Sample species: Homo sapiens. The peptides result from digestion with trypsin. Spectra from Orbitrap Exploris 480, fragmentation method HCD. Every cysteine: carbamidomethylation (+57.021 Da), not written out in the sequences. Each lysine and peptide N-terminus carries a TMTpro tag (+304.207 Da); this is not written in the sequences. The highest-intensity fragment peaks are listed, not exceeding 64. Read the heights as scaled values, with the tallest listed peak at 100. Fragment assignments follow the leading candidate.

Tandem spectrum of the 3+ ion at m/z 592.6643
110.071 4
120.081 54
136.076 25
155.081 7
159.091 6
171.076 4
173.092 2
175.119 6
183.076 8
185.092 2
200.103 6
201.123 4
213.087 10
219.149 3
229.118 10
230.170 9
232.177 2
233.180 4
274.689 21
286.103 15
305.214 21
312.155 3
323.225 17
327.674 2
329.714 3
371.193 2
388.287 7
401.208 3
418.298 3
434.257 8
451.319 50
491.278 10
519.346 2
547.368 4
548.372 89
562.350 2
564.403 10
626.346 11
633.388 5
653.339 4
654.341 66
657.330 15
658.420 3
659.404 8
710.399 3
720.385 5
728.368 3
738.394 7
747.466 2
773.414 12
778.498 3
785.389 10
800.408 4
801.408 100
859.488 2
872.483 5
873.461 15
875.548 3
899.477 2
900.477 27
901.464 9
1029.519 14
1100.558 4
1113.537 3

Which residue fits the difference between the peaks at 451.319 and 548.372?
gap=97.053; residue=proline (P); residue mass=97.053

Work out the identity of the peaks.
Imm-F = 120.081, Imm-Y = 136.076, int(AQ) = 200.103, int(VE-CO) = 201.123, int(VE) = 229.118, y2++ = 274.689, intact tag = 305.214, b1 = 434.257, y1 = 451.319, b2 = 491.278, y2 = 548.372, a3 = 626.346, b3 = 654.341, y3-H2O = 658.420, y3-NH3 = 659.404, y4 = 747.466, a4 = 773.414, b4 = 801.408, y5-NH3 = 859.488, a5 = 872.483, b5 = 900.477, b6 = 1029.519, b7 = 1100.558

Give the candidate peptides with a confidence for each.
Q(deam)GYFVEAQPK (99%)

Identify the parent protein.
Serum amyloid P-component (APCS, P02743), residues 140 to 149.

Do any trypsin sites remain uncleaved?
No missed cleavages.